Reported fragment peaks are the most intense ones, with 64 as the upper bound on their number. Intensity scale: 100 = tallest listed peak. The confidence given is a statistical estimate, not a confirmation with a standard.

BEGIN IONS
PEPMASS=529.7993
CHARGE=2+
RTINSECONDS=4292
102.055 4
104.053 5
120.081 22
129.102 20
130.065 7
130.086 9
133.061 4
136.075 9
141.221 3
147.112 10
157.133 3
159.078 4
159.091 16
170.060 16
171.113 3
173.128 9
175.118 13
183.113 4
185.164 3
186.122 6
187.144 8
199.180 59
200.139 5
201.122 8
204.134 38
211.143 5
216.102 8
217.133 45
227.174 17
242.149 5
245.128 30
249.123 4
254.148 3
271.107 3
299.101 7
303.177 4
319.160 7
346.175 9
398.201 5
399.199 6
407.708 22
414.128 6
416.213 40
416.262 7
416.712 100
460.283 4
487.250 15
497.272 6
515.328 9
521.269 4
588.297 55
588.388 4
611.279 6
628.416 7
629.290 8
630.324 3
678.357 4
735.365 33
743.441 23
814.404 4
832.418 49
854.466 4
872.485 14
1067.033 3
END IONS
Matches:
1) LLPFTAPDGK | 0.99
Mods: none | Elemental formula: C50H79N11O14 | Calculated monoisotopic mass: 1057.5808 Da | Mass error: +3.1 ppm | Cleavages seen: 8 of 9 | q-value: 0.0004 | Taxon: Marchantia polymorpha | Precursor neutral mass: 1057.584 Da
Annotation: 120.081 (Imm-F), 129.102 (y_1-H2O+), 130.086 (y_1-NH3+), 147.112 (y_1+), 186.122 (y_2-H2O+), 199.180 (a_2+), 204.134 (y_2+), 211.143 (int. LP), 217.133 (int. PF-CO), 227.174 (b_2+), 245.128 (int. PF), 249.123 (int. FT), 319.160 (y_3+), 346.175 (int. PFT), 398.201 (y_4-H2O+), 407.708 (y_8-H2O++), 416.213 (y_4+), 416.712 (y_8++), 487.250 (y_5+), 588.297 (y_6+), 629.290 (int. PFTAPD), 735.365 (y_7+), 814.404 (y_8-H2O+), 832.418 (y_8+)

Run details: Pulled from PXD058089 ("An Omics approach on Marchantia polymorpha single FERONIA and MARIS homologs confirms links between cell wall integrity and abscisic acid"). Sample from Marchantia polymorpha. The sample: run type: fraction series; material: thallus with rhizoids; pooled conditions: Tak-1, Tak-2, Mpfer-1, Mpmri-1; extract: strong cation exchange fractionation; fraction: SCX fraction 6. The proteins underwent trypsin digestion. Spectra were acquired by HCD fragmentation; the instrument was Q Exactive Plus.